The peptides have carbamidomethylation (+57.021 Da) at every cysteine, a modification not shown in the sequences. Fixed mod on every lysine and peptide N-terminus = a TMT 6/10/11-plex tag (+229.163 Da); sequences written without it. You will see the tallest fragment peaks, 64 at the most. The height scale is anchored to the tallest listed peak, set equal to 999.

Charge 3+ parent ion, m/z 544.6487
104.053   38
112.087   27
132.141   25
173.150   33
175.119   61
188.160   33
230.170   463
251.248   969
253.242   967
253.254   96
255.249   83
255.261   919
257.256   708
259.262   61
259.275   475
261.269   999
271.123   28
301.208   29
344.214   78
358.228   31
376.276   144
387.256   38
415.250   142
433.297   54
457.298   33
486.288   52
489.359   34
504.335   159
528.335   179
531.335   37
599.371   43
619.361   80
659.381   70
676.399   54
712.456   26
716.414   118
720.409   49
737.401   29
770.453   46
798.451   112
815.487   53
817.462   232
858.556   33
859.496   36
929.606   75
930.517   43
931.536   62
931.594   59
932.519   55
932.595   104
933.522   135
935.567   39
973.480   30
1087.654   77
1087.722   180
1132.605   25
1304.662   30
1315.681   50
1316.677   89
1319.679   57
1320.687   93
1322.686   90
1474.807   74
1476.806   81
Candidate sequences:
  NALMRPTDAGK (firm, 99%)
PTMs: only the fixed ones
Theoretical neutral mass: 1630.9231 Da
Protein match: Uncharacterized protein (MGAL_10B021404, A0A8B6H4Z9)
Measured neutral mass: 1630.924 Da
Residues the ladder does not order: none
Fragment ions:
mz,ion
376.276,y1
433.297,y2
504.335,y3
619.361,y4
720.409,y5
817.462,y6
344.214,b1
415.250,b2
528.335,b3
659.381,b4
798.451,b5-NH3
387.256,a2
104.053,imm M
112.087,imm R-NH3
230.170,intact tag

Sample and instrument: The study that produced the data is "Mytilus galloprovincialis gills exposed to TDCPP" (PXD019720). Sampled organism(s): Mytilus galloprovincialis. Sample details: run type: fraction series; material: gills; mixed conditions: control, solvent control (acetone) and TDCPP 10 µg/L at 7 and 28 days; extract: high pH reversed-phase peptide fraction; fraction: fraction 6. Digestion: trypsin. Measurements were performed with LTQ Orbitrap Elite as the instrument.